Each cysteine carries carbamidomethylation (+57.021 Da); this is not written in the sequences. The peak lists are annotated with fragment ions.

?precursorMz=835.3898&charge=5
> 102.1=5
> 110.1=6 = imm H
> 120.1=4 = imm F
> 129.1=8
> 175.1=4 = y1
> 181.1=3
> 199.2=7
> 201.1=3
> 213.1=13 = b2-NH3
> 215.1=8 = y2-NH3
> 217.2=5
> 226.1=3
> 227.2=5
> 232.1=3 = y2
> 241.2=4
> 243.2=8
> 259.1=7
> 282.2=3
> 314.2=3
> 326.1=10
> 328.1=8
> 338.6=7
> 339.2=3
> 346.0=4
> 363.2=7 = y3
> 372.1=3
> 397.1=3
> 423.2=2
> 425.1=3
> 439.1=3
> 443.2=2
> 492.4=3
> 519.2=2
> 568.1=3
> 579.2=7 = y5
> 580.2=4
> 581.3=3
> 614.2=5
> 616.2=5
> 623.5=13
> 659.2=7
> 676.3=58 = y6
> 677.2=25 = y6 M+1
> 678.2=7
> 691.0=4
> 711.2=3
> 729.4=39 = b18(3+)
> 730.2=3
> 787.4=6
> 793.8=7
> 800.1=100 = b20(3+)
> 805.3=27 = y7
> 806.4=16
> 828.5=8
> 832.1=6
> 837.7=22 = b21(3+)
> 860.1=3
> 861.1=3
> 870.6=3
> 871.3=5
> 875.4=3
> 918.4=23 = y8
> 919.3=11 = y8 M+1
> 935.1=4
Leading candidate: KTQQFFDEAELHHQQMADPDLLEESSSLLEPSEMGR, probability 0.99
Error: +0.6 ppm
Share of listed intensity explained: 60%
Bonds covered: 10 of 35
Neutral mass: 4171.913 Da

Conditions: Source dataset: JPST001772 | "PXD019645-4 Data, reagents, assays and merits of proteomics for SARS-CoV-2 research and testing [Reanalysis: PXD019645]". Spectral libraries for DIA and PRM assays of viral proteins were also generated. The proteins underwent trypsin digestion. Which instrument? Orbitrap Fusion Lumos. MS2 resolution: low (0.5 m/z tolerance).